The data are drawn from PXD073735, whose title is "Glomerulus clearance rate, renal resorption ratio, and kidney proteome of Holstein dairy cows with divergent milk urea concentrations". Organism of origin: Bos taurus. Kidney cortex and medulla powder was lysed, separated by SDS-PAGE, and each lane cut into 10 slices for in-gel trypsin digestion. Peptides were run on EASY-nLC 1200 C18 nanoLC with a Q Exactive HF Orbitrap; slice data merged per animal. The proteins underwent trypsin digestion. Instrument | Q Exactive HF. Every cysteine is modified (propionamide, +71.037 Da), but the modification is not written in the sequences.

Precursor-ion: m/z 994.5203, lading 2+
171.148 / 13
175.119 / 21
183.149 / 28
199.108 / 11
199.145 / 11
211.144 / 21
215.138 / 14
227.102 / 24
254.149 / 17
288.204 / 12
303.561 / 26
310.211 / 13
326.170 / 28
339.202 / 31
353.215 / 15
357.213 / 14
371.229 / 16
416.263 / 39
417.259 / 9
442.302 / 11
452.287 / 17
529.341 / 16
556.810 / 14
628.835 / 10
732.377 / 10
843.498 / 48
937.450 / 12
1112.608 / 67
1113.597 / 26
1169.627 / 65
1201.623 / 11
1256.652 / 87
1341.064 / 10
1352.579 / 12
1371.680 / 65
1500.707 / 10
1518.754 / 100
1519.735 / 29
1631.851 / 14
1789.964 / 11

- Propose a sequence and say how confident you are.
  VVGTIFDSGPGDSNLLGALR
Reliability: good
Alternatives: none close

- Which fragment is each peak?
  171.148 [a2], 175.119 [y1], 199.145 [b2], 215.138 [internal-TI], 288.204 [y2], 339.202 [b4-H2O], 357.213 [b4], 371.229 [internal-VGTI], 416.263 [y4], 452.287 [b5-H2O], 529.341 [y5], 556.810 [y11^2+], 628.835 [y13^2+], 843.498 [y8], 1112.608 [y11], 1169.627 [y12], 1256.652 [y13], 1371.680 [y14], 1518.754 [y15], 1631.851 [y16]

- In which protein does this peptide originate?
  Transmembrane protein 53 (TMEM53, Q2TBP5), residues 138 to 157 (shared; other genes: 1).

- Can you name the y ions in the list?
  y1, y2, y4, y5, y8, y11, y12, y13, y14, y15 and y16.

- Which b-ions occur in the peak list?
  b2 and b4.

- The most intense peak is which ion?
  That peak, m/z 1518.754, is y15: the last 15 residues (FDSGPGDSNLLGALR), charge 1+.